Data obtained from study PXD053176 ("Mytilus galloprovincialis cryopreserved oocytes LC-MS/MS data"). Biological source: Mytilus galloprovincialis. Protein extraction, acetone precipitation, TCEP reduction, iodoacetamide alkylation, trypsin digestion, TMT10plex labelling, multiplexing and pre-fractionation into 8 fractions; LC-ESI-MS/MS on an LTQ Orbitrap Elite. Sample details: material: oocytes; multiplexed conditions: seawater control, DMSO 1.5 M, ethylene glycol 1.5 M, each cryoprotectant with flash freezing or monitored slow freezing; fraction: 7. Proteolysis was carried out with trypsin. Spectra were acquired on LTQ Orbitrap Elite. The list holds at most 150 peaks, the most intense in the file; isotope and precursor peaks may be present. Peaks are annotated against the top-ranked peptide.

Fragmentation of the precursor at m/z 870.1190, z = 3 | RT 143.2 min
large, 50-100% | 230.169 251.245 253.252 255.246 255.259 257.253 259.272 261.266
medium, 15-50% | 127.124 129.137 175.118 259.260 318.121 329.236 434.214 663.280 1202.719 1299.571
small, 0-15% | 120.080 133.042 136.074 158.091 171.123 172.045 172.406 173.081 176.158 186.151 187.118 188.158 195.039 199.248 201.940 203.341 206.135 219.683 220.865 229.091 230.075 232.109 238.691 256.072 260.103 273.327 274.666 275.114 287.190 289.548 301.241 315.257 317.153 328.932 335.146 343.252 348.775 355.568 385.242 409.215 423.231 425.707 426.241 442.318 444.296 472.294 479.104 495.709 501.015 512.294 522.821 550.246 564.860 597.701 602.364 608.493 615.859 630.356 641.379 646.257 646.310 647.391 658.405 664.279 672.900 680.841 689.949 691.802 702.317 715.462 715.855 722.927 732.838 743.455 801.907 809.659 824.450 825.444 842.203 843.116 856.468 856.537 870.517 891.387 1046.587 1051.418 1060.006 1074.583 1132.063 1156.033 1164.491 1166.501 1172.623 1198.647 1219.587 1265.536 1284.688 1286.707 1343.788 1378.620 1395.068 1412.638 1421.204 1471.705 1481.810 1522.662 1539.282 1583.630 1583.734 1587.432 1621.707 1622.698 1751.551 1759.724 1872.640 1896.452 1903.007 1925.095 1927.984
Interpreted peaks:
175.118	y1 +R
335.146	y2 +C(+57.02)
434.214	y3 +V
663.280	y5 +ND
891.387	y7 +VE
1051.418	y8 +C(+57.02)
1164.491	y9 +L
1265.536	y10 +T
1378.620	y11 +L
1621.707	y13 +GW
343.252	b1 +(+229.16)-I
472.294	b2 +E
630.356	b4 +TG
522.821	b6^2 +K(+229.16)G
615.859	b7^2 +W
1343.788	b8 +L
722.927	b9^2 +T
158.091	y1-NH3
318.121	y2-NH3
646.257	y5-NH3
1060.006	y16-H2O^2
315.257	a1
444.296	a2
602.364	a4
133.042	C(cam) immonium
230.169	tag ion
127.124	tag reporter
129.137	tag reporter
664.279	y5 isotope
1622.698	y13 isotope
Hits:
1. (+229.16)-IETGK(+229.16)GWLTLC(+57.02)VENDVC(+57.02)R, probability 0.99
PTMs: a TMT 6/10/11-plex tag on the N-terminus, a TMT 6/10/11-plex tag on K5, carbamidomethylation on C11 and carbamidomethylation on C17
Cleavages seen: 14 of 17
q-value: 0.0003
Protein match: Uncharacterized protein (MGAL_10B007170, A0A8B6D801)
Residues: 62-79
Neutral mass: 2607.335 Da